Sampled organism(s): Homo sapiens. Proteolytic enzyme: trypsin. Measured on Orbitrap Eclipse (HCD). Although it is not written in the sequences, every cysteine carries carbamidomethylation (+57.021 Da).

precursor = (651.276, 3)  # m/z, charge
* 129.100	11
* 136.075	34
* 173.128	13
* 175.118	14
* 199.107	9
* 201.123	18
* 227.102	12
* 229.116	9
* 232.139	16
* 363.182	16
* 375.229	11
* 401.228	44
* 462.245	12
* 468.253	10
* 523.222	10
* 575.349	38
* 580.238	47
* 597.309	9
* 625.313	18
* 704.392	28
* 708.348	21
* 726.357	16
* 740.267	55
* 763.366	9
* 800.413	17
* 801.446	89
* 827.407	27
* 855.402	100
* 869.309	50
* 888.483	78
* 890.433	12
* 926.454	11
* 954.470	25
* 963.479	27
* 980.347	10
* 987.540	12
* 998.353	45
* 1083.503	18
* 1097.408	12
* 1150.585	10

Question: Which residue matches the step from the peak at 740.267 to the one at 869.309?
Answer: Subtraction gives 129.042, which matches the residue mass of glutamate (E) (129.043).

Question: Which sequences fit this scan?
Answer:
  RAFSYTEVEECGCMGR, 0.99

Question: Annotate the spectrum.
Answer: 136.075 immonium Y; 175.118 y1; 232.139 y2; 363.182 y3; 462.245 b4; 523.222 y4; 580.238 y5; 625.313 b5; 708.348 b6-H2O; 726.357 b6; 740.267 y6; 827.407 a7; 855.402 b7; 869.309 y7; 954.470 b8; 980.347 y8-H2O; 998.353 y8; 1083.503 b9; 1097.408 y9

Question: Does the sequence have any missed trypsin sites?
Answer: 1; cleavage was missed after R1.